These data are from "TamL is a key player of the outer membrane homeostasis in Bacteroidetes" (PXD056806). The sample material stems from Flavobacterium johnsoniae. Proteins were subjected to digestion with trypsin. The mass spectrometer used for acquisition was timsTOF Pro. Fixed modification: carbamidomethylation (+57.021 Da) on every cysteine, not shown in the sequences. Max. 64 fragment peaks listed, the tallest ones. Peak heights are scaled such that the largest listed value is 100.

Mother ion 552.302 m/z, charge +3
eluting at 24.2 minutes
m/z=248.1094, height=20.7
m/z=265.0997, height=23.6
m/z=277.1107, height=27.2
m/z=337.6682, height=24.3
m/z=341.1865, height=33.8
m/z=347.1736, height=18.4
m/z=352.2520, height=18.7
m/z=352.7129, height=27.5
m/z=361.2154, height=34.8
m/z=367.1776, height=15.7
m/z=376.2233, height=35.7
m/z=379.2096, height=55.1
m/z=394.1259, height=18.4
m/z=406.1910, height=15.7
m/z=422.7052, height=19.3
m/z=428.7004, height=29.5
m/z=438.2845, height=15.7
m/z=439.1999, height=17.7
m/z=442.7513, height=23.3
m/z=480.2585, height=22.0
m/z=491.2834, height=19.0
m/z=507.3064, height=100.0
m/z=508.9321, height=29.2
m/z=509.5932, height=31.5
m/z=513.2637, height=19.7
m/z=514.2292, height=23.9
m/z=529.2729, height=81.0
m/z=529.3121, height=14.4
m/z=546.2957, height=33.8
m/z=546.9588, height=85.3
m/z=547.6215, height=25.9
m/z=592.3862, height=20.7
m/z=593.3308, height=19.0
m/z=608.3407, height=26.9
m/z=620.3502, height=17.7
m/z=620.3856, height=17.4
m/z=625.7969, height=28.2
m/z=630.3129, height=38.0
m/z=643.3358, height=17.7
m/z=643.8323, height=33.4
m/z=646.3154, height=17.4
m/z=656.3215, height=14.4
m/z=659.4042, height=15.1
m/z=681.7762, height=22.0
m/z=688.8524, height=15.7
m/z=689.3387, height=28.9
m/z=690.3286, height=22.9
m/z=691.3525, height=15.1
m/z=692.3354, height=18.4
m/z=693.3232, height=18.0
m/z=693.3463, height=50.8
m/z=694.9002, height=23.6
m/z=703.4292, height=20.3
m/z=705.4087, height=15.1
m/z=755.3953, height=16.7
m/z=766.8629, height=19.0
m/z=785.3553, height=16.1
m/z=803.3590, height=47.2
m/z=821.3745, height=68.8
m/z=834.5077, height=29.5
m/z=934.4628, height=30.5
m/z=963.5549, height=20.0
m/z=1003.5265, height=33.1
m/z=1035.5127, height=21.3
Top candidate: KLQHITLEYTGSHK
Match probability: 99%
Lower-ranked matches: none found
Modified residues: none
Elemental formula: C74H119N21O22
Calculated monoisotopic mass: 1653.8839 Da
Explained intensity: 39%
Backbone bonds with an ion: 7 of 13
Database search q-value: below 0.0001
Protein match: Magnesium transport protein CorA (corA, A0A1M5M5I4)
Residues: 11-24
Peak annotations:
529.27,y5
692.34,y6
821.37,y7
934.46,y8
1035.51,y9
643.34,y11(2+)
507.31,b4
620.39,b5
361.22,b6(2+)
834.51,b7
963.55,b8
337.67,y6-H2O(2+)
803.36,y7-H2O
755.40,y13-NH3(2+)
703.43,b6-H2O
352.71,b6-NH3(2+)
546.30,prec-H2O(3+)
379.21,internal LQH
480.26,internal QHIT